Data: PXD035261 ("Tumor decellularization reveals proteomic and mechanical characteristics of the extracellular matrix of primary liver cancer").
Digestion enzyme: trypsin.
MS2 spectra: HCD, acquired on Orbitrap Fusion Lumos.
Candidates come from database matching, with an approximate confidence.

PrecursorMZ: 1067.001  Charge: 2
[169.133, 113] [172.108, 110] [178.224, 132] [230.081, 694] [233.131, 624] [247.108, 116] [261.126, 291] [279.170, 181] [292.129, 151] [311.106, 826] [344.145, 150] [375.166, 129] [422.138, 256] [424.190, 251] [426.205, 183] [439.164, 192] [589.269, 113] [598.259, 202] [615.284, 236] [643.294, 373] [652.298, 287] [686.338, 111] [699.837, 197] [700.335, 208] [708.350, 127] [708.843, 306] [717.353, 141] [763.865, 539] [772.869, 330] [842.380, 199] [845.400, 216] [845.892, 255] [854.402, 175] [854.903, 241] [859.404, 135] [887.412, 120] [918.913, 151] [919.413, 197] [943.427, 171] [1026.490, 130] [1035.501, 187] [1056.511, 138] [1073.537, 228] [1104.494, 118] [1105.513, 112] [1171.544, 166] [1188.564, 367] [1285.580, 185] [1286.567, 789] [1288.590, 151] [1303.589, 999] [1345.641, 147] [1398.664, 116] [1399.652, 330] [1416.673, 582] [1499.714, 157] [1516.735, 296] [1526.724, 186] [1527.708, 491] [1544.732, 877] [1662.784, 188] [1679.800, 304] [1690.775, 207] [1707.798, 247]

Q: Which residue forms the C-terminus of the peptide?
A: F, phenylalanine.

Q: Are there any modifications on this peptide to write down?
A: Yes. Mods: oxidation on M16.

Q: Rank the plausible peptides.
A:
1) QAGSDRPFTLDDLQYM[Oxidation]IF (99%)

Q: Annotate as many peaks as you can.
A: 172.11 a2+; 233.13 internal M[Oxidation]I-CO; 261.13 internal M[Oxidation]I; 279.17 y2+; 292.13 internal QY; 311.11 internal YM[Oxidation]; 344.15 internal LDD; 424.19 internal YM[Oxidation]I; 426.21 y3+; 439.16 internal QYM[Oxidation]; 589.27 y4+; 598.26 b6-NH3+; 615.28 b6+; 643.29 b12-H2O++; 652.30 b12++; 699.84 b13-H2O++; 700.34 b13-H2O++ iso1; 708.84 b13++; 763.87 b14-H2O++; 772.87 b14++; 842.38 b8-NH3+; 845.40 b15-H2O++; 845.89 b15-NH3++; 854.40 b15++; 854.90 b15++ iso1; 859.40 b8+; 918.91 b16-H2O++; 919.41 b16-NH3++; 943.43 b9-NH3+; 1056.51 b10-NH3+; 1073.54 b10+; 1171.54 b11-NH3+; 1188.56 b11+; 1285.58 b12-H2O+; 1286.57 b12-NH3+; 1303.59 b12+; 1398.66 b13-H2O+; 1399.65 b13-NH3+; 1416.67 b13+; 1516.74 a14+; 1526.72 b14-H2O+; 1527.71 b14-NH3+; 1544.73 b14+; 1679.80 a15+; 1690.78 b15-NH3+; 1707.80 b15+

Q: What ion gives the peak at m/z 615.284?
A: At m/z 615.284: b6+, corresponding to the first 6 residues (QAGSDR), charge 1+.

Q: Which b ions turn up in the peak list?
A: b6, b8, b10, b11, b12, b13, b14 and b15.

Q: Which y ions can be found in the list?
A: y2, y3 and y4.

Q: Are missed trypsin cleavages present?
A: None were missed.